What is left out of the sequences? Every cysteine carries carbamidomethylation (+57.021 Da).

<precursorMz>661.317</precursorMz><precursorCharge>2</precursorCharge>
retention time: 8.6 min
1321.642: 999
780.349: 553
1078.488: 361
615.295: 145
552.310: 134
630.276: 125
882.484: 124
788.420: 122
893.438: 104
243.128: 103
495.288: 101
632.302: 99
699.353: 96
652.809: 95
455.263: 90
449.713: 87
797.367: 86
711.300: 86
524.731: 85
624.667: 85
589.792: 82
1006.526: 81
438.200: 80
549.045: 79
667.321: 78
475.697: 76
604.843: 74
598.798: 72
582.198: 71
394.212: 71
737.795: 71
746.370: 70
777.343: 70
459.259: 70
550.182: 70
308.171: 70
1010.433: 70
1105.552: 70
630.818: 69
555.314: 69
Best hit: LEADLGCSLSEK
Confidence in the match: low
Other contenders: nothing close
Observed mass: 1320.619 Da
Fragment ions: 652.809 = prec-NH3++ | 780.349 = y7 | 893.438 = y8

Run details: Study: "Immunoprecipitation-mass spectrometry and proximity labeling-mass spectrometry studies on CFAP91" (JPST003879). Sampled organism(s): Mus musculus. The sample: method: nanoLC-MS/MS, timsTOF Pro. Proteolysis: trypsin.